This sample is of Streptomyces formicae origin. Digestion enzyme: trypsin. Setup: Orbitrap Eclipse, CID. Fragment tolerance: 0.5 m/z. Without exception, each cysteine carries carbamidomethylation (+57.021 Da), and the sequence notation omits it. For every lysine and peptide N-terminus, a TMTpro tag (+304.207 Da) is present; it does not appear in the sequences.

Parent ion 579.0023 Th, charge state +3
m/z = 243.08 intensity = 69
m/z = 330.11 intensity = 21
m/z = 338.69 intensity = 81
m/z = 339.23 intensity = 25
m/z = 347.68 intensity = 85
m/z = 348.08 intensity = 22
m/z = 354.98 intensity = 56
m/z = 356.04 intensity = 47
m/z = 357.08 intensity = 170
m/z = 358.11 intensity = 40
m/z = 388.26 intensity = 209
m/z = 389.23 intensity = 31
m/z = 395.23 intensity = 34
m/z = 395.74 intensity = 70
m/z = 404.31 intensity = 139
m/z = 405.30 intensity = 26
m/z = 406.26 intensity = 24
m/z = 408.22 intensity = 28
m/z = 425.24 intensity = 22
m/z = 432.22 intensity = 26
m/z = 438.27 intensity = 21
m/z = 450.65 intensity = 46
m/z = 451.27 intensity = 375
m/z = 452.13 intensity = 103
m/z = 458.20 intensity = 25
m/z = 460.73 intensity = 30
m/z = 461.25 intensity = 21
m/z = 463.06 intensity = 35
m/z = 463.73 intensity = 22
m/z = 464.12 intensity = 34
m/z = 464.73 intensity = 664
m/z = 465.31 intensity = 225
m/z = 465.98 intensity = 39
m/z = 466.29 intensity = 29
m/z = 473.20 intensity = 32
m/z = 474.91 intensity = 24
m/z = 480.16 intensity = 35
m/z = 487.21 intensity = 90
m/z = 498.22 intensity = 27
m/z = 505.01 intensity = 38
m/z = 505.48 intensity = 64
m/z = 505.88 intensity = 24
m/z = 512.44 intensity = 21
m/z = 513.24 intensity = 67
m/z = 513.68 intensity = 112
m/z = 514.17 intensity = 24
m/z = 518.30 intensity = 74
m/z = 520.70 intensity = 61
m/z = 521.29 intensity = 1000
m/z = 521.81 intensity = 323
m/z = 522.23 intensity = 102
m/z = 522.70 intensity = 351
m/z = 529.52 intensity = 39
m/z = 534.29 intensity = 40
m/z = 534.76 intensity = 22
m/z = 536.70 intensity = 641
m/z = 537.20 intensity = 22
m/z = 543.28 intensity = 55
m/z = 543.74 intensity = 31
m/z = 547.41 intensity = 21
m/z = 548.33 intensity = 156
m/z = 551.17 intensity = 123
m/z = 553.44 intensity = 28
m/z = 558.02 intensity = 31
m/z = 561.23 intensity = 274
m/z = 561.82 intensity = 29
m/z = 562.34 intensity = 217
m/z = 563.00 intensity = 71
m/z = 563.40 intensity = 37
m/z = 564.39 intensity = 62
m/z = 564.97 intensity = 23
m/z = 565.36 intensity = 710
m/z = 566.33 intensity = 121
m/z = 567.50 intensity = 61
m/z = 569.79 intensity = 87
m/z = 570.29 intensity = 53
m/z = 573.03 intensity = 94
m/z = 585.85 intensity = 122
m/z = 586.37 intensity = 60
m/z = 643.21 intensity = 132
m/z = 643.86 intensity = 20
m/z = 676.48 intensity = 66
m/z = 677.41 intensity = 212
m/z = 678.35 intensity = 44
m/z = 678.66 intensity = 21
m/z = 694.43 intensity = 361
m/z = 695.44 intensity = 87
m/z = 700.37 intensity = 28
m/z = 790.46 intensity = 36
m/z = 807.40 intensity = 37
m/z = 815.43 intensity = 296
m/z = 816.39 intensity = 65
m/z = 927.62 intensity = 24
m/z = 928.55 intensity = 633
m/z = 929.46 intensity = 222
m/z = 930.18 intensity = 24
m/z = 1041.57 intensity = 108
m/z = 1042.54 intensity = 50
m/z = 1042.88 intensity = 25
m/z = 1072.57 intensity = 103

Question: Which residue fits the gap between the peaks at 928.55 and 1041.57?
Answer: The step is 113.02; leucine or isoleucine (L/I) has residue mass 113.08 and matches it.

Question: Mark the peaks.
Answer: 347.68 [y(3)^2+]; 404.31 [y(4)^2+]; 451.27 [y(1)]; 452.13 [y(1) 13C]; 464.73 [b(5)^2+]; 518.30 [y(6)^2+]; 521.29 [b(6)^2+]; 548.33 [y(2)-NH3]; 565.36 [y(2)]; 566.33 [y(2) 13C]; 573.03 [parent-H2O^3+]; 585.85 [b(7)^2+]; 643.21 [b(8)^2+]; 677.41 [y(3)-NH3]; 678.35 [y(3)-NH3 13C]; 694.43 [y(3)]; 695.44 [y(3) 13C]; 700.37 [b(3)]; 807.40 [y(4)]; 815.43 [b(4)]; 816.39 [b(4) 13C]; 928.55 [b(5)]; 929.46 [b(5) 13C]; 1041.57 [b(6)]; 1042.54 [b(6) 13C]

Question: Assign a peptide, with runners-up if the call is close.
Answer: TFFDILENK (confident)